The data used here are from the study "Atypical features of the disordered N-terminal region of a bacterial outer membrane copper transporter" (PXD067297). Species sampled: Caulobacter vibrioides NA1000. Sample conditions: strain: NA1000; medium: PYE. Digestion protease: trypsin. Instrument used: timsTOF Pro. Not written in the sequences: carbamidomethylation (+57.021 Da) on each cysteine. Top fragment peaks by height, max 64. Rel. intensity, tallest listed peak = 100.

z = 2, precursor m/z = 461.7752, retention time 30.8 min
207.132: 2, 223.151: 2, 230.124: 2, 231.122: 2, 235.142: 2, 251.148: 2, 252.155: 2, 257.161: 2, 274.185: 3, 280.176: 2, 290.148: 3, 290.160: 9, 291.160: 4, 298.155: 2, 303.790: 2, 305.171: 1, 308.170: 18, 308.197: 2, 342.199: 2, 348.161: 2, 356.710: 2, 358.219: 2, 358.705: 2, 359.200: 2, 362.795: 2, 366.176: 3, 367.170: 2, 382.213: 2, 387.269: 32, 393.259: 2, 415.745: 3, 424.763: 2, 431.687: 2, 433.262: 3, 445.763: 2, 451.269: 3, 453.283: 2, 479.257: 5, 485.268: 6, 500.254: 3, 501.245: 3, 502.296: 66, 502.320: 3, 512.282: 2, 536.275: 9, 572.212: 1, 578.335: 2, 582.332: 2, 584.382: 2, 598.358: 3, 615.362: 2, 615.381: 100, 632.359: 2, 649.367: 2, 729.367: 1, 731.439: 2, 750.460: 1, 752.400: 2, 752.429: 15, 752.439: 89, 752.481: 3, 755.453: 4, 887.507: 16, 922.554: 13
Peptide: GLHLDLVR [very strong, 99%]
PTMs: none
Chemical formula: C41H71N13O11
Precursor error: -4.1 ppm
Protein's organism: Caulobacter vibrioides
Precursor neutral mass: 921.536 Da
Termini: one end was not made by the enzyme
Residues the ladder does not order: V7-R8
Fragment annotation: internal-LH 251.148, y2-17 257.161, y2 274.185, a3 280.176, b3-18 290.160, b3 308.170, y5^2 308.197, internal-LDL 342.199, internal-HLD 366.176, y3 387.269, y7^2 433.262, internal-LHLD 479.257, y4-17 485.268, y4 502.296, b5 536.275, y5-17 598.358, y5 615.381, b6 649.367, y6 752.439